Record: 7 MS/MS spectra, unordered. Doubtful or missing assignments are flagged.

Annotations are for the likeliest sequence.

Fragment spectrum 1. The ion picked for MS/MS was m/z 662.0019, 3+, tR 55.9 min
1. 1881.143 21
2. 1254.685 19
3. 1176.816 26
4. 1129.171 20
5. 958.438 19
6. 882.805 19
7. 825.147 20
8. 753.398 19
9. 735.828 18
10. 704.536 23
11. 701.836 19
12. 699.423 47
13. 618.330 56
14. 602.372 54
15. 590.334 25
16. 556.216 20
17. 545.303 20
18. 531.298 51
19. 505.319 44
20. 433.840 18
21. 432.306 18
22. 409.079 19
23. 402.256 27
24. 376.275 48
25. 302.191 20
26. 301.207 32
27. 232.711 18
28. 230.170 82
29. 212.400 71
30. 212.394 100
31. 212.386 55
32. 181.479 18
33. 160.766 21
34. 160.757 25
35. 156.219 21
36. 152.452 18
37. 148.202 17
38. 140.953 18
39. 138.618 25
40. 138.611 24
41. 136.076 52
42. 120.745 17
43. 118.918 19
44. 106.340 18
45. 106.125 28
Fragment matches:
y1 +K[TMT6plex] 376.275
y2 +E 505.319
y3 +P 602.372
y4 +P 699.423
b1 +[TMT6plex]-A 301.207
b2 +T 402.256
b3 +E 531.298
b4 +S 618.330
a4 590.334
imm. Y 136.076
intact tag 230.170
Peptide: [TMT6plex]-ATESYSSSQDPPEK[TMT6plex] - 99%
From protein: E1 ubiquitin-activating enzyme (Uba1, Q8T0L3)
Location: 749-762
Taxon: Drosophila melanogaster
Precursor neutral mass: 1982.984 Da
Peptide ends: one end was not made by the enzyme

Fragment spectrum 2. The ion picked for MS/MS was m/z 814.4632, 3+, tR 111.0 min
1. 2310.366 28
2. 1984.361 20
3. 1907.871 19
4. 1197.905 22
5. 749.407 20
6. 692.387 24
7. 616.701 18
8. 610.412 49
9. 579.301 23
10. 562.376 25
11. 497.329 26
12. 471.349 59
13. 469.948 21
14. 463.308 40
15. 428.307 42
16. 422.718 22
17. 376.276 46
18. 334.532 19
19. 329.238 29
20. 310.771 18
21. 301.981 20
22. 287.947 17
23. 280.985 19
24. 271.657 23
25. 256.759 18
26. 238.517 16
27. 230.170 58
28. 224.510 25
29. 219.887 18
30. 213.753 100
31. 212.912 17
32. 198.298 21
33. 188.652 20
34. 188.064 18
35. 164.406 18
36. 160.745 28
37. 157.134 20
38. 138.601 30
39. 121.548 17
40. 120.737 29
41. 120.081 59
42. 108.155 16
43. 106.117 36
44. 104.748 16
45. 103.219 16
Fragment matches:
y1 +K[TMT6plex] 376.276
y2 +S 463.308
y3 +V 562.376
b1 +[TMT6plex]-V 329.238
b2 +V 428.307
b3 +C[Trioxidation] 579.301
b4 +L 692.387
b5 +G 749.407
imm. F 120.081
intact tag 230.170
Peptide: [TMT6plex]-VVC[Trioxidation]LGSSFIALEAAAGLVSK[TMT6plex] - 40%
Precursor neutral mass: 2440.368 Da

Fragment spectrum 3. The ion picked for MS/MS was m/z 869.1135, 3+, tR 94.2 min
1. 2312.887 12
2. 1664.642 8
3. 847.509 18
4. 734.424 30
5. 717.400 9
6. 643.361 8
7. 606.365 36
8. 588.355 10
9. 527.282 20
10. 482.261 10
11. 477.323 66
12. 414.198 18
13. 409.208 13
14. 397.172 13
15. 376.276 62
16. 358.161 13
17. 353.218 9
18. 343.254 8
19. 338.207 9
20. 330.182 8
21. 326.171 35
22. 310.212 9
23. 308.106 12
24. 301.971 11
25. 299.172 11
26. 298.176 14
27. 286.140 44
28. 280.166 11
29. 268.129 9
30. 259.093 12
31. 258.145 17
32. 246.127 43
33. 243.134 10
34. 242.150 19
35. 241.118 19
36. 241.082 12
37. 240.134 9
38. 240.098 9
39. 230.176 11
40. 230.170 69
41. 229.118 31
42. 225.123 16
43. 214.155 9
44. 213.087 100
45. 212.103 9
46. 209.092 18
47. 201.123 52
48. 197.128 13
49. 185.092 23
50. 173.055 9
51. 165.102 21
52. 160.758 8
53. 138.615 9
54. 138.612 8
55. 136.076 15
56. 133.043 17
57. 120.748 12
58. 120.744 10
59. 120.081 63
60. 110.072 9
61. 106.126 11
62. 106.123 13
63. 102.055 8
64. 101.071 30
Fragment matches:
y1 +K[TMT6plex] 376.276
y2 +T 477.323
y3 +E 606.365
y4 +Q 734.424
y5 +L 847.509
b2 +DG 173.055
b3 +L 286.140
b4 +Q 414.198
b5 +L 527.282
y3-H2O 588.355
y4-NH3 717.400
b3-H2O 268.129
b4-NH3 397.172
a3 258.145
internal GLQ 299.172
internal PDI 326.171
internal DLE 358.161
imm. Q 101.071
imm. E 102.055
imm. F 120.081
imm. C(cam) 133.043
intact tag 230.170
Peptide: DGLQLIDLEEPDIFC[Carbamidomethyl]LQETK[TMT6plex] - 90%
From protein: Recombination repair protein 1 (Rrp1, P27864)
Location: 444-463
Taxon: Drosophila melanogaster
Precursor neutral mass: 2604.319 Da

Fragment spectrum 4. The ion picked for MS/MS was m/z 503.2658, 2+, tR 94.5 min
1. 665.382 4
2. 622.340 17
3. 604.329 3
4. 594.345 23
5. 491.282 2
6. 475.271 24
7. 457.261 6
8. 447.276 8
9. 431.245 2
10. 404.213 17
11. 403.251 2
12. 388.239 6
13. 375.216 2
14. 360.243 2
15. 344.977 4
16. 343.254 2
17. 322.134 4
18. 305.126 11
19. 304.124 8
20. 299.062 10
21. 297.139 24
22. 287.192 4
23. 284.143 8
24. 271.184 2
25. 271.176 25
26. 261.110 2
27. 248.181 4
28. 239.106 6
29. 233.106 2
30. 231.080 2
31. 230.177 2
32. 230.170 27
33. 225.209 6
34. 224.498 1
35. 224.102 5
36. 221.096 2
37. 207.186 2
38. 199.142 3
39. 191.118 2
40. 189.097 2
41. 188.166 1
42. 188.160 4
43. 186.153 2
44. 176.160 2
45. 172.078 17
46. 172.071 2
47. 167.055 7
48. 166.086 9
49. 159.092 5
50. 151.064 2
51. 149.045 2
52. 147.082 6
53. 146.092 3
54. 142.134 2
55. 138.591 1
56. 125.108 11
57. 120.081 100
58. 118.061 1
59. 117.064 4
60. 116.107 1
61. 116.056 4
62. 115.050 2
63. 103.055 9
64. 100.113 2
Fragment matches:
y1 +F 166.086
b1 +[TMT6plex]-G 287.192
b2 +T 388.239
b3 +S 475.271
b4 +F 622.340
b3-H2O 457.261
b4-H2O 604.329
a2 360.243
a3 447.276
a4 594.345
imm. F 120.081
intact tag 230.170
Peptide: [TMT6plex]-GTSFAFF - 90%
From protein: ATP-dependent RNA helicase p62 (Rm62, P19109)
Location: 628-634
Taxon: Drosophila melanogaster
Precursor neutral mass: 1004.517 Da
Peptide ends: one end was not made by the enzyme

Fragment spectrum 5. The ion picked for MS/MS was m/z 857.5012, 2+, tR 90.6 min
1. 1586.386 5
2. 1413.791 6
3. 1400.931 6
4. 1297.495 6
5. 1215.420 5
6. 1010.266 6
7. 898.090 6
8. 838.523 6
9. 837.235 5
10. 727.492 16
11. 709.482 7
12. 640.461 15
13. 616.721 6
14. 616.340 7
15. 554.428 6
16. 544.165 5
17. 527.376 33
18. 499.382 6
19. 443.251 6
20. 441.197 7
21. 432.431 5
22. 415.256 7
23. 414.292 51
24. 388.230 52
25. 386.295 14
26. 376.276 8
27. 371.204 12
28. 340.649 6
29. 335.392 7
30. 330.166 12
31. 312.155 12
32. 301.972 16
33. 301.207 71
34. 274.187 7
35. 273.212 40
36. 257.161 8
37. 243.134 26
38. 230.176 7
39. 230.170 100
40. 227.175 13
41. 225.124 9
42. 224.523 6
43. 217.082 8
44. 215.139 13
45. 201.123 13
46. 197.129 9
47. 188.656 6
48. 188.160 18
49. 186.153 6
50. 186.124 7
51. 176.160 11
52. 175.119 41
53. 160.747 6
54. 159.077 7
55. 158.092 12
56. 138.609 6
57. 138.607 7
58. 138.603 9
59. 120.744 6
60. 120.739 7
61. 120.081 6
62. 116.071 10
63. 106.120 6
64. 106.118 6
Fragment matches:
y1 +R 175.119
y2 +V 274.187
y3 +N 388.230
y5 +ID 616.340
y12 1413.791
b1 +[TMT6plex]-A 301.207
b2 +L 414.292
b3 +L 527.376
b4 +L 640.461
b5 +S 727.492
y1-NH3 158.092
y2-NH3 257.161
y3-NH3 371.204
b5-H2O 709.482
b6-H2O 838.523
a1 273.212
a2 386.295
a3 499.382
internal LS 201.123
internal EL-CO 215.139
internal SE 217.082
internal EL-H2O 225.124
internal LL 227.175
internal EL 243.134
internal LSE-H2O 312.155
internal LSE 330.166
internal LLSE 443.251
intact tag 230.170
Peptide: [TMT6plex]-ALLLSELEIDNVR - 99%
From protein: COP9 signalosome complex subunit 7 (CSN7, Q9V4S8)
Location: 122-134
Taxon: Drosophila melanogaster
Precursor neutral mass: 1712.988 Da
Peptide ends: one end was not made by the enzyme

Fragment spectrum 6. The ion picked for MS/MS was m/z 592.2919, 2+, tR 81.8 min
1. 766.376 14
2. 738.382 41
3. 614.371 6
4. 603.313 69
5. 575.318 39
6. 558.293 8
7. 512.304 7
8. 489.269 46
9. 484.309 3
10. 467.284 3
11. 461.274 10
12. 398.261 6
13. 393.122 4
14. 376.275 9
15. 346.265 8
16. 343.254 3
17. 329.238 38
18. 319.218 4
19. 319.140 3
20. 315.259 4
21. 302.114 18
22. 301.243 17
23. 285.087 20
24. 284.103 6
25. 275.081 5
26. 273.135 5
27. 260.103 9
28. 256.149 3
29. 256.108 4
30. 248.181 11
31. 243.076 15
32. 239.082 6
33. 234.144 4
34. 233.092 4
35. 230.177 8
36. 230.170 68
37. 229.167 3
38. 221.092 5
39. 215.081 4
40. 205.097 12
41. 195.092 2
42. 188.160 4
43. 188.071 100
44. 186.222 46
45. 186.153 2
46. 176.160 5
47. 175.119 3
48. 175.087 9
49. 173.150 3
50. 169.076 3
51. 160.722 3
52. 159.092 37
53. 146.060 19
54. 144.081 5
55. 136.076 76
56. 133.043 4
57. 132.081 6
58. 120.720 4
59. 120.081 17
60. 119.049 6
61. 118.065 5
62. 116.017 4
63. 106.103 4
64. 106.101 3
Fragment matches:
y1 +W 205.097
y2 +N 319.140
b1 +[TMT6plex]-V 329.238
b2 +C[Carbamidomethyl] 489.269
b3 +N 603.313
b4 +Y 766.376
y2-NH3 302.114
a1 301.243
a2 461.274
a3 575.318
a4 738.382
internal C[Carbamidomethyl]N 275.081
imm. C(cam) 133.043
imm. Y 136.076
imm. W 159.092
intact tag 230.170
Peptide: [TMT6plex]-VC[Carbamidomethyl]NYVNW - 95%
From protein: Trypsin (P00761)
Location: 217-223
Taxon: Sus scrofa
Precursor neutral mass: 1182.569 Da
Peptide ends: one end was not made by the enzyme

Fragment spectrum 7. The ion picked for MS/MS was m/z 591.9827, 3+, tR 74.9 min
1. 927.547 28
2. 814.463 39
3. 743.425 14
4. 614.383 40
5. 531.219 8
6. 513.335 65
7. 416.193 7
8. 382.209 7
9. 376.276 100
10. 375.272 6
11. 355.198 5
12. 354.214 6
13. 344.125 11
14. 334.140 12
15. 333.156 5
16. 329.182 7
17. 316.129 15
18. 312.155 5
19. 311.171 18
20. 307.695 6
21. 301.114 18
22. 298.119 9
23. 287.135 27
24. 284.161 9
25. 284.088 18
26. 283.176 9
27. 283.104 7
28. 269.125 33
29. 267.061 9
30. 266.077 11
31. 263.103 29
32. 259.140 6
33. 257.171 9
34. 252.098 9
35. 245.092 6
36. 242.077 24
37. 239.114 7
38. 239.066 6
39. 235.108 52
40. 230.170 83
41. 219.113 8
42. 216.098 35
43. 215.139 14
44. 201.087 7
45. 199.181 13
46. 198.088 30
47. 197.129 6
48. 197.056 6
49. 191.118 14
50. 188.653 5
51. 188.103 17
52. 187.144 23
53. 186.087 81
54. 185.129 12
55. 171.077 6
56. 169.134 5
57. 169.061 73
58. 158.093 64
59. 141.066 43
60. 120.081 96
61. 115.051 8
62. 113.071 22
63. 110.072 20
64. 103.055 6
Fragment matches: nothing assigned
Peptide: no peptide assigned
Precursor neutral mass: 1772.926 Da

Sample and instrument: Derived from Drosophila melanogaster. Recorded for this sample: material: whole embryos; time: 3-5 h after egg laying (post-MZT); extract: iPOND streptavidin pull-down of EdU-labelled nascent chromatin; multiplexed conditions: EdU pulse and thymidine chase replicates. Digested with trypsin. The data were collected using HCD fragmentation.